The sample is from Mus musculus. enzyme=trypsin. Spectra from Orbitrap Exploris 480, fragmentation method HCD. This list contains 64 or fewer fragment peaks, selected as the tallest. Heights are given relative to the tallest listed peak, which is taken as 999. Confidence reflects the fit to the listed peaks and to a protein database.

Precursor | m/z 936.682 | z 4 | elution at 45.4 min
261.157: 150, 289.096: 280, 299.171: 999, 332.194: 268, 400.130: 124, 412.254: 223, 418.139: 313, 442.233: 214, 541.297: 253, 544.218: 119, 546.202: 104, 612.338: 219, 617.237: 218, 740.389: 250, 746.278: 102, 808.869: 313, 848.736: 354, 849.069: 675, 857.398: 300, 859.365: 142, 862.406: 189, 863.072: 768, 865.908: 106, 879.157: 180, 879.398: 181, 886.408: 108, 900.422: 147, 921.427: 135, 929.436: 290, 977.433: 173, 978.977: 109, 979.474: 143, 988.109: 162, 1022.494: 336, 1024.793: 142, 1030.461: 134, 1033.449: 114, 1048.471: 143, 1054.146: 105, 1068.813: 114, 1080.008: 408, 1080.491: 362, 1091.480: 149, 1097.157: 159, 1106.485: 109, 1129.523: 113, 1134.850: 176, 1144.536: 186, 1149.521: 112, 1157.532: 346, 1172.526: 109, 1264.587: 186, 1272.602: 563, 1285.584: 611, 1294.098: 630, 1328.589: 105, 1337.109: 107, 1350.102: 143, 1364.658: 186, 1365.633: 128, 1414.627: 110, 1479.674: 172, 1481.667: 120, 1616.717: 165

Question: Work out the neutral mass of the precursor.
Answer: The m/z less the proton mass (1.00728), all multiplied by 4, is 3742.699 Da.

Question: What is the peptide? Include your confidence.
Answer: VAQLEAQC[Carbamidomethyl]QEPC[Carbamidomethyl]K[Carbamyl]DSVQIHDTTGKDC[Carbamidomethyl]QEIANK 90%

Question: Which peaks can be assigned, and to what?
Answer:
| m/z | ion |
|---|---|
| 261.157 | y2 +NK |
| 332.194 | y3 +A |
| 862.406 | y7 |
| 977.433 | y8 +D |
| 1364.658 | y12 |
| 1479.674 | y13 +D |
| 1616.717 | y14 +H |
| 808.869 | y14++ |
| 929.436 | y16++ +QI |
| 978.977 | y17++ +V |
| 1022.494 | y18++ +S |
| 1080.008 | y19++ +D |
| 1294.098 | y22++ +PC[Carbamidomethyl]K[Carbamyl] |
| 863.072 | y22+++ |
| 299.171 | b3 +VAQ |
| 412.254 | b4 +L |
| 541.297 | b5 +E |
| 612.338 | b6 +A |
| 740.389 | b7 +Q |
| 900.422 | b8 +C[Carbamidomethyl] |
| 1157.532 | b10 +QE |
| 1414.627 | b12 +PC[Carbamidomethyl] |
| 1144.536 | y10-H2O |
| 1285.584 | y22-NH3++ |
| 1350.102 | y23-NH3++ |
| 289.096 | QC[Carbamidomethyl] internal |
| 400.130 | C[Carbamidomethyl]QE-H2O internal |
| 418.139 | C[Carbamidomethyl]QE internal |
| 442.233 | AQLE internal |
| 544.218 | PC[Carbamidomethyl]K[Carbamyl]D internal |
| 979.474 | y17++ 13C |

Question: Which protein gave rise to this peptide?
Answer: Fibrinogen gamma chain (Fgg, Q8VCM7), residues 153 to 184.

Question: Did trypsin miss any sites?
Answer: 1 skipped, after K24.

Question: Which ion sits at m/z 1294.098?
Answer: Ion: y22++. m/z: 1294.098. Corresponds to the last 22 residues (PCKDSVQIHDTTGKDCQEIANK), charge 2+.